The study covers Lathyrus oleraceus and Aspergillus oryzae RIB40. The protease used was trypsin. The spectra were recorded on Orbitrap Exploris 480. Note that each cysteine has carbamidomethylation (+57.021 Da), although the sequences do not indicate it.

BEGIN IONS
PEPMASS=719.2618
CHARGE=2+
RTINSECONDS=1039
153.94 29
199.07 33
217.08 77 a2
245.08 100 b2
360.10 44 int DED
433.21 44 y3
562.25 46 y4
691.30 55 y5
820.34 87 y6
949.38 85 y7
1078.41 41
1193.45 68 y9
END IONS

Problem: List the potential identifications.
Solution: EDEDEEEEEER [near certain]

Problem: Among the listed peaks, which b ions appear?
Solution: b2.